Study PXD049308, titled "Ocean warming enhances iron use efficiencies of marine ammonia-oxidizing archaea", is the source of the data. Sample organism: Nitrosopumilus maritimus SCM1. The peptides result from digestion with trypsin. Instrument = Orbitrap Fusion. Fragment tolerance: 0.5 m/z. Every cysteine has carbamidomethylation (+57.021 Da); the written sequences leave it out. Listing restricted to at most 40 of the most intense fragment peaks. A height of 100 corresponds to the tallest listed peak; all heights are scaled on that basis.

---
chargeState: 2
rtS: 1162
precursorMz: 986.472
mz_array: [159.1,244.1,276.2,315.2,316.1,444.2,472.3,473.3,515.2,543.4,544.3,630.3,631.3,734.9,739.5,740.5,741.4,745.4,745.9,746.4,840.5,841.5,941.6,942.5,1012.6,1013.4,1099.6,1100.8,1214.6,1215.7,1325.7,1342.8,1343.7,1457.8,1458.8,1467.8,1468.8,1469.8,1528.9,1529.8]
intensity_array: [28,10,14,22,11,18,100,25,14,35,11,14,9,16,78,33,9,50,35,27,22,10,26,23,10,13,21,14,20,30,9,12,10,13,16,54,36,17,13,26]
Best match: AGWEADQDSATTPVAPVEK
Conf.: high
Elemental formula: C85H130N22O32 | Calculated mass: 1970.9222 Da | Bond coverage: 13 of 18 | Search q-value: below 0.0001 | From protein: DUF7482 domain-containing protein (Nmar_0730, A9A4D7) | Location: 62-80 | Protein's organism: Nitrosopumilus maritimus | Precursor neutral mass: 1970.929 Da | Order not shown by the fragments: A1-W3, P13-V14, P16-V17, E18-K19
Peak identities:
159.1,imm W
276.2,y2
315.2,b3
444.2,b4
472.3,y4
473.3,y4+i
515.2,b5
543.4,y5
544.3,y5+i
630.3,b6
739.5,y7
740.5,y7+i
840.5,y8
841.5,y8+i
941.6,y9
1012.6,y10
1013.4,b10-18
1099.6,y11
1100.8,y11+i
1214.6,y12
1325.7,y13-17
1342.8,y13
1343.7,y13+i
1457.8,y14
1528.9,y15